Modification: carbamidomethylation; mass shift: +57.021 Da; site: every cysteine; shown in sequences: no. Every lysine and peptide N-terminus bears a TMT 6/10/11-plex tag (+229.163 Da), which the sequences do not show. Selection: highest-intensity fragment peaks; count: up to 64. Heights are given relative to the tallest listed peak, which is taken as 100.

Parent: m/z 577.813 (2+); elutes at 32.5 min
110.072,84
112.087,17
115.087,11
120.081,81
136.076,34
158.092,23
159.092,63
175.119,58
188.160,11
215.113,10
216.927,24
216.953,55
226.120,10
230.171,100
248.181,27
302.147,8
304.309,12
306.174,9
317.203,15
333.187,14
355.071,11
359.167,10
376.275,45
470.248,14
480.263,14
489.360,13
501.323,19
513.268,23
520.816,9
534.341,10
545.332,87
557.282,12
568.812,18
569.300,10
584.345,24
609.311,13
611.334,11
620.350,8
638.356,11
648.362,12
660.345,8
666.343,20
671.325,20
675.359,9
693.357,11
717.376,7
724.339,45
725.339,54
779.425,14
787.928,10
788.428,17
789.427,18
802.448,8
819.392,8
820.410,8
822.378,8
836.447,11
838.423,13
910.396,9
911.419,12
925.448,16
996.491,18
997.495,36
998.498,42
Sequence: SYWLGSGR
Estimated confidence: 0.99
Calculated mass: 1153.6083 Da | Cleavages seen: 6 of 7
Explained peaks: 112.087 -> immonium R-NH3, 136.076 -> immonium Y, 158.092 -> y1-NH3, 159.092 -> immonium W, 175.119 -> y1, 215.113 -> y2-NH3, 230.171 -> cleaved tag, 302.147 -> y3-NH3, 317.203 -> b1, 359.167 -> y4-NH3, 480.263 -> b2, 568.812 -> prec-H2O(2+), 569.300 -> prec-NH3(2+), 638.356 -> a3, 666.343 -> b3, 675.359 -> y6, 779.425 -> b4, 820.410 -> y7-H2O, 836.447 -> b5, 838.423 -> y7

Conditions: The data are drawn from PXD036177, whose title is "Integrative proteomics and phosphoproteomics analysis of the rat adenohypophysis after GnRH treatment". The material is from Rattus norvegicus. Sample details: material: adenohypophysis; multiplexed conditions: negative control and GnRH (gonadorelin) treated. The digestion used trypsin. Peptides were fragmented with HCD and the spectra were recorded on Q Exactive HF.